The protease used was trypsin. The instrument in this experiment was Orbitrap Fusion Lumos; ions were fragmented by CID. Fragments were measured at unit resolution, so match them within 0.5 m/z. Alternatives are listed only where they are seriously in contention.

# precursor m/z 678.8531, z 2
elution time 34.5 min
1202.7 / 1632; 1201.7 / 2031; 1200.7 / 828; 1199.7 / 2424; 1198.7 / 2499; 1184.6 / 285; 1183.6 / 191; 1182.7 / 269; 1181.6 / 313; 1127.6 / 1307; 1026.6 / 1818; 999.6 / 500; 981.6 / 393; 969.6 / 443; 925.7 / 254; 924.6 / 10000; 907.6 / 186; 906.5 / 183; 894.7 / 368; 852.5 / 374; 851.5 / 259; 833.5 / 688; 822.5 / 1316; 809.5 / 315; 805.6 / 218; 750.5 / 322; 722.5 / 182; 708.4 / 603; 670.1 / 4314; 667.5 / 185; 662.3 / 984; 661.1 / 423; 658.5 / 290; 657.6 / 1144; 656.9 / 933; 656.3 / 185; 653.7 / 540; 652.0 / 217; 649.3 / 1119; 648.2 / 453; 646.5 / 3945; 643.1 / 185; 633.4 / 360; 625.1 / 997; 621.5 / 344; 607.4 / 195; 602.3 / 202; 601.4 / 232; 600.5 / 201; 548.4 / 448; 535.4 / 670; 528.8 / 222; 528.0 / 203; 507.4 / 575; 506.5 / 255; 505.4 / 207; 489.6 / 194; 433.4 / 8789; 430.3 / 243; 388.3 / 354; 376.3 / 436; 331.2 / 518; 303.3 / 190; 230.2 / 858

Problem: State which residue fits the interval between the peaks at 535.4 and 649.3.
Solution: Observed 113.9, residue mass 114.0, matched to asparagine (N).

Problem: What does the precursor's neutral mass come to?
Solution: Take the m/z, subtract 1.00728, multiply what remains by 2, and you get 1355.692 Da.

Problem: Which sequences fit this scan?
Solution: (+229.16)-TGFNC(+57.02)DGK(+229.16), very high

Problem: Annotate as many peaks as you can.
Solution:
* 303.3 = a1+
* 331.2 = b1+
* 376.3 = y1+
* 388.3 = b2+
* 433.4 = y2+
* 507.4 = a3+
* 535.4 = b3+
* 548.4 = y3+
* 621.5 = a4+
* 649.3 = b4+
* 670.1 = p-H2O++
* 708.4 = y4+
* 809.5 = b5+
* 822.5 = y5+
* 906.5 = b6-H2O+
* 924.6 = b6+
* 925.7 = b6+ isotope
* 969.6 = y6+
* 981.6 = b7+
* 1026.6 = y7+

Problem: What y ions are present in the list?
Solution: y1, y2, y3, y4, y5, y6 and y7.